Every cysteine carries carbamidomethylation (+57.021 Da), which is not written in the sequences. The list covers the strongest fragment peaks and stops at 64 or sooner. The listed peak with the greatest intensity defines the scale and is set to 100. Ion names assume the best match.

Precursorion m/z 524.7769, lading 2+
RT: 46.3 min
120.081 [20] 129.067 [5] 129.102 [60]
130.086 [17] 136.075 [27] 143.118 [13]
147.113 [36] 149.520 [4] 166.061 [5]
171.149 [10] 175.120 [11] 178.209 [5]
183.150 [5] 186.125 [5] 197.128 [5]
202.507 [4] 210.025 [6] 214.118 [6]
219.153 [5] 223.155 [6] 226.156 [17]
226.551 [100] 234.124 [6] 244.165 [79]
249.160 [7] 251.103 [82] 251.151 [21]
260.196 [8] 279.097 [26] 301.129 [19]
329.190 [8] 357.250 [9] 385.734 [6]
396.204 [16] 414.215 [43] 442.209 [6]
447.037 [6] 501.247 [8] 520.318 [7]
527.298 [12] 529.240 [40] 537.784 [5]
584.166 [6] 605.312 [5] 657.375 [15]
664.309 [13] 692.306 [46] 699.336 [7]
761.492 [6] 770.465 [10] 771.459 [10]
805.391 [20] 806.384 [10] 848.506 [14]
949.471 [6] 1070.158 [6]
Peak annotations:
147.113: y1
244.165: y2
357.250: y3
520.318: y4
657.375: y5
329.190: y5^2
770.465: y6
385.734: y6^2
279.097: b2
529.240: b4
692.306: b5
805.391: b6
129.102: y1-18
130.086: y1-17
226.156: y2-18
251.103: a2
501.247: a4
664.309: a5
223.155: internal LH-28
251.151: internal LH
301.129: internal HY
414.215: internal YLH
527.298: internal LHYI
136.075: Y immonium
Putative peptide: DYLHYIPK
Posterior probability: 99%
PTMs: none; Molecular formula: C51H73N11O13; Calculated mass: 1047.5389 Da; Precursor error: +0.3 ppm; Share of listed intensity explained: 65%; Cleavages seen: 6 of 7

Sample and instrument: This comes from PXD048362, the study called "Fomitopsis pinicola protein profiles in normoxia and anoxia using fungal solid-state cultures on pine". This sample is of Fomitopsis pinicola origin. enzyme=trypsin. MS/MS acquired on Orbitrap Exploris 480.